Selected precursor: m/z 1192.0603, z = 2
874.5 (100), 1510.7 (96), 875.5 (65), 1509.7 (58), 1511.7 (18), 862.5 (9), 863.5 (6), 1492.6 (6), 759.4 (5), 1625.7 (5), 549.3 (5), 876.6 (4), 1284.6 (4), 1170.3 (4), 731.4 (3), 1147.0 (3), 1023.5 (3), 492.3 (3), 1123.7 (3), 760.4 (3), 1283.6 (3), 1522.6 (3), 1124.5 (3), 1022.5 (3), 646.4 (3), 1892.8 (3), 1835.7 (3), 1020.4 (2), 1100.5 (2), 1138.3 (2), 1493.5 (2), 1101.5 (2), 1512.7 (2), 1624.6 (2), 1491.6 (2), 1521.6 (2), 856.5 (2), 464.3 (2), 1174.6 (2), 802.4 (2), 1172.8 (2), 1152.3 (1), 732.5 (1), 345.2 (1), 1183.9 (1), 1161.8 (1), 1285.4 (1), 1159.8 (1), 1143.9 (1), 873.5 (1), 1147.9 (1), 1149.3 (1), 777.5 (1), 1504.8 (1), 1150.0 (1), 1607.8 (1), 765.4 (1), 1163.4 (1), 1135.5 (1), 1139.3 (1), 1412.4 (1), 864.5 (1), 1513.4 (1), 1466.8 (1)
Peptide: [+229.1629]-DFGPIDPEC[+57.0215]TC[+57.0215]PTC[+57.0215]QK[+229.1629] [99%]
Mods: a TMT 6/10/11-plex tag on the N-terminus, carbamidomethylation on C9, carbamidomethylation on C11, carbamidomethylation on C14 and a TMT 6/10/11-plex tag on K16
Formula: C95[13C]8H161N23[15N]2O33S3
Error: +0.0 ppm
Share of listed intensity explained: 58%
Backbone bonds with an ion: 10 of 15
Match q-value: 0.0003
Species: Homo sapiens
Precursor neutral mass: 2382.106 Da
Order not fixed by the main ion series: P4-I5, P7-E8, T13-K16
Annotated peaks: 874.5 [b6], 875.5 [b6 M+1], 1509.7 [y10], 862.5 [y5], 1492.6 [y10-NH3], 759.4 [b5], 549.3 [b3], 731.4 [a5], 492.3 [b2], 1123.7 [y7], 760.4 [b5 M+1], 1283.6 [y8], 1022.5 [y6], 1100.5 [b8], 1493.5 [y10-NH3 M+1], 1624.6 [y11], 1491.6 [y10-H2O], 1521.6 [b11], 464.3 [a2], 345.2 [b1], 765.4 [y4]

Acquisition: The sample was prepared from Homo sapiens. The sample: fraction: 18. Peptides were produced with trypsin as the protease. Measured on Orbitrap Fusion Lumos (CID). Fragments were measured at unit resolution, so match them within 0.5 m/z.